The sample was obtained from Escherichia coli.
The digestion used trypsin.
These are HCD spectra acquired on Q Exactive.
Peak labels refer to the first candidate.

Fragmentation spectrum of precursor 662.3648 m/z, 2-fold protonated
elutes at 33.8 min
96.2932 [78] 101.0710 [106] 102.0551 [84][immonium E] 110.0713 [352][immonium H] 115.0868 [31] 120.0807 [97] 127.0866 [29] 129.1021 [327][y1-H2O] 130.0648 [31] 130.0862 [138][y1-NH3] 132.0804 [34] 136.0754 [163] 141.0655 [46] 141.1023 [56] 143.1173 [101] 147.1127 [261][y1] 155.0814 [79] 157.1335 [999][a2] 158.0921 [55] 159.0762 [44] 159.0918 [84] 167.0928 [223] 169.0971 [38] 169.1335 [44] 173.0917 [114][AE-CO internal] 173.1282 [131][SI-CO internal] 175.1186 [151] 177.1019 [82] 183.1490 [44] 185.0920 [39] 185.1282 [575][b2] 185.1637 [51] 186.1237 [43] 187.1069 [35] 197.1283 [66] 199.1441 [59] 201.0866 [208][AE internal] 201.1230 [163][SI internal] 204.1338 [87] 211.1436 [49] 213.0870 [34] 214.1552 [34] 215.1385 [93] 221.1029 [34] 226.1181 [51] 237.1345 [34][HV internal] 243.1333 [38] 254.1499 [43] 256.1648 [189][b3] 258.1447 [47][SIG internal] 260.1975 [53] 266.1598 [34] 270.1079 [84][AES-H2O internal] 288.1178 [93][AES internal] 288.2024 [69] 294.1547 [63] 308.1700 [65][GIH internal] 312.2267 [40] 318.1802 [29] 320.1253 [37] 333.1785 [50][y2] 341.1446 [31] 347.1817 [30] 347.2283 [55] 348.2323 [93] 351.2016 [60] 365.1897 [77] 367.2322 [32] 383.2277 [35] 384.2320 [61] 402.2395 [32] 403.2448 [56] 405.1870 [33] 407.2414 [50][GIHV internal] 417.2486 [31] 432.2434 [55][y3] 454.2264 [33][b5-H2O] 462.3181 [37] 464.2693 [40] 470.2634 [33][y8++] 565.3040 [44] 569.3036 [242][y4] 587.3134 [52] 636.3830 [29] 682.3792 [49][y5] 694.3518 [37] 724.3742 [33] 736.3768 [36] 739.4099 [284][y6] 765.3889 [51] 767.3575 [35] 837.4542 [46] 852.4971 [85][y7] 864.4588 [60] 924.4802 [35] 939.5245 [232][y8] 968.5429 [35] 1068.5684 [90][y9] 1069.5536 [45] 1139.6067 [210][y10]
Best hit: AIAESIGIHVE[Carbamidomethyl]K [0.60] or AIAESIGIH[Carbamidomethyl]VEK [0.15] or none of these [0.25]
Measured neutral mass: 1322.715 Da